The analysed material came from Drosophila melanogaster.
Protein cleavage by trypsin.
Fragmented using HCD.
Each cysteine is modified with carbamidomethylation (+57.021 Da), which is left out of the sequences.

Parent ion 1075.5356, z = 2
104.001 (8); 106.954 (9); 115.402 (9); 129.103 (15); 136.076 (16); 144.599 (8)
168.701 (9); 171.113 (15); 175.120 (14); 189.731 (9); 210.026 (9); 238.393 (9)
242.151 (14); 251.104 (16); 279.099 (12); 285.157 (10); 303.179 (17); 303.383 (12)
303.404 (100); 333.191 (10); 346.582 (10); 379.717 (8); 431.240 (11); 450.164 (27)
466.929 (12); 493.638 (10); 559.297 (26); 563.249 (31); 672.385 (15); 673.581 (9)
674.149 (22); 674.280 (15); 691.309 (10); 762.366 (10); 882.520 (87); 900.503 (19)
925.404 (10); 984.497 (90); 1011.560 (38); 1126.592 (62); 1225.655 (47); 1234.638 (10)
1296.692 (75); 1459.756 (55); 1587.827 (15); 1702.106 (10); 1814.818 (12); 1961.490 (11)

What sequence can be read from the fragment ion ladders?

The 2+ precursor ion, m/z 1075.5356, has neutral mass 2149.057 Da.

y series, reading in from the C-terminus, initial value water plus a proton (19.018):
y1 175.120: +156.102 = R
y2 303.179: +128.059 = Q
y3 431.240: +128.061 = Q
y4 559.297: +128.057 = Q
y5 672.385: +113.088 = L/I
y7 882.520: +210.135 = a gap, perhaps L/I + P
y8 1011.560: +129.040 = E
y9 1126.592: +115.032 = D
y10 1225.655: +99.063 = V
y11 1296.692: +71.037 = A
y12 1459.756: +163.064 = Y
y13 1587.827: +128.071 = Q
Mass difference, last y ion to MH+: 562.24 = an unassigned stretch

b series read N-terminus first; origin at a proton (1.007):
b2 279.099: +278.092 = a gap, perhaps D + Y, or F + M, or M + M(+15.99)
b4 450.164: +171.065 = a gap, perhaps G + N
b5 563.249: +113.085 = L/I
b6 691.309: +128.060 = Q
b8 925.404: +234.095 = a gap, perhaps A + Y, or F + S, or H + P

That gives <gap 278.092><gap 171.065>LQYAVDE<gap 210.135>LQQQR; these steps do not settle the rest. Leu and Ile weigh the same, so both are written L.

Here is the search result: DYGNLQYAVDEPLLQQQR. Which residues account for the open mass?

278.092: DY, 278.090 by calculation
171.065: GN, 171.064 by calculation
210.135: PL, 210.137 by calculation
The whole peptide comes to 2149.044 Da, against 2149.057 measured.

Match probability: 99%
Peak labels: 136.076 immonium Y | 171.113 internal AV | 175.120 y1 | 242.151 internal LQ | 251.104 a2 | 279.099 b2 | 285.157 internal GNL | 303.179 y2 | 431.240 y3 | 450.164 b4 | 559.297 y4 | 563.249 b5 | 672.385 y5 | 674.280 b6-NH3 | 691.309 b6 | 882.520 y7 | 925.404 b8 | 1011.560 y8 | 1126.592 y9 | 1225.655 y10 | 1296.692 y11 | 1459.756 y12 | 1587.827 y13